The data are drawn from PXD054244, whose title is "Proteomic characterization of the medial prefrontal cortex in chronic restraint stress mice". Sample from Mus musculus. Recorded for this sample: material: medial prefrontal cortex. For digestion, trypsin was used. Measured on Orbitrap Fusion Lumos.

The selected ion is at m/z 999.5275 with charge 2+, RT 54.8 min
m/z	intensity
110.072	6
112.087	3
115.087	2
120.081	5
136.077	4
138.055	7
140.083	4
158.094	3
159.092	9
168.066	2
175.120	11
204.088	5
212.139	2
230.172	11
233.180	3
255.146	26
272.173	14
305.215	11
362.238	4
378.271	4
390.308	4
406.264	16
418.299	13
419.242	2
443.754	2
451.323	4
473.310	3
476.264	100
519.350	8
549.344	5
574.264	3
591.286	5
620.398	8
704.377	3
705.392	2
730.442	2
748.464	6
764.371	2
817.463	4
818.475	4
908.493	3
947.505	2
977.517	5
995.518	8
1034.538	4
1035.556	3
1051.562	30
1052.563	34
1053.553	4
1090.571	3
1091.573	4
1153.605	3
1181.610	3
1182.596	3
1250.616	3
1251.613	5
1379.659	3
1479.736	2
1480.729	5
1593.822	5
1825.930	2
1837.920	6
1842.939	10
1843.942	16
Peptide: [TMTpro]-TLTQC[Carbamidomethyl]SWLLDGFPR
Posterior probability: 99%
Modifications: a TMTpro tag on the N-terminus and carbamidomethylation on C5 | Error: +2.0 ppm | Share of listed intensity explained: 56% | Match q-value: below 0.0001 | Order not fixed by the main ion series: none
Fragment assignments: [(175.120, "y1"), (272.173, "y2"), (419.242, "y3"), (476.264, "y4"), (591.286, "y5"), (704.377, "y6"), (817.463, "y7"), (1090.571, "y9"), (1250.616, "y10"), (406.264, "b1"), (519.350, "b2"), (620.398, "b3"), (748.464, "b4"), (908.493, "b5"), (995.518, "b6"), (1181.610, "b7"), (158.094, "y1-17"), (255.146, "y2-17"), (574.264, "y5-17"), (730.442, "b4-18"), (977.517, "b6-18"), (378.271, "a1"), (1153.605, "a7"), (112.087, "imm(R-17)"), (120.081, "imm(F)"), (159.092, "imm(W)"), (305.215, "tag ion"), (1091.573, "y9 iso1"), (1251.613, "y10 iso1")]